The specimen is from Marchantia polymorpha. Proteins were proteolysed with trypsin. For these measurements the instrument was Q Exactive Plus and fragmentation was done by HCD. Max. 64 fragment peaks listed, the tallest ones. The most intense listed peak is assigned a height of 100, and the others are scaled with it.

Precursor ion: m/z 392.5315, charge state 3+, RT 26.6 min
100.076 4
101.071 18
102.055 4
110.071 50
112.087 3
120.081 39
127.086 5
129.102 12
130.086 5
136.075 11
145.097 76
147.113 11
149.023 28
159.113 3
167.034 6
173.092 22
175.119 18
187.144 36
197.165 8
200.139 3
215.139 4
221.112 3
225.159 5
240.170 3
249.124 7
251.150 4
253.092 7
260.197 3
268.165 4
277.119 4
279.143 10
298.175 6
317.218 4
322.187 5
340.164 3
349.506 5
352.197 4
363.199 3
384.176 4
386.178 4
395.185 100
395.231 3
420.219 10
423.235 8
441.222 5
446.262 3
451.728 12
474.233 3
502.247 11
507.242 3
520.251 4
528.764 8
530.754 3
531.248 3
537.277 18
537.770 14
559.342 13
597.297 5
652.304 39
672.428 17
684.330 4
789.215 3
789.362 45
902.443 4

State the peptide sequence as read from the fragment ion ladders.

With m/z 392.5315 and charge 3+, the precursor has a neutral mass of 1174.573 Da.

Beginning at water plus a proton (19.018), read the y ions from the C-terminus:
y1 175.119: +156.101 = R
y2 322.187: +147.068 = F
y3 423.235: +101.048 = T
y4 537.277: +114.042 = N
y5 652.304: +115.027 = D
y6 789.362: +137.058 = H
y7 902.443: +113.081 = L/I
Intact peptide (MH+) less the final y ion: 273.14 = a gap of unknown composition

What the steps support is [273.14 Da]LHDNTFR; they leave the rest open. I and L are not distinguished.

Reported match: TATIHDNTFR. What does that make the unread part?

TAT weighs 273.132, for the gap of 273.14.
Its calculated mass is 1174.573 Da, and the precursor gives 1174.573.

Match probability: 0.99
Ions assigned: 110.07 is Imm-H, 112.09 is Imm-R-NH3, 120.08 is Imm-F, 145.10 is a2, 173.09 is b2, 175.12 is y1, 187.14 is internal-TI-CO, 215.14 is internal-TI, 249.12 is internal-TF, 251.15 is internal-IH, 253.09 is internal-HD, 322.19 is y2, 352.20 is internal-TIH, 386.18 is y6-H2O++, 395.19 is y6++, 423.24 is y3, 451.73 is y7++, 502.25 is y8++, 520.25 is y4-NH3, 528.76 is y9-H2O++, 537.28 is y4, 537.77 is y9++, 652.30 is y5, 789.36 is y6, 902.44 is y7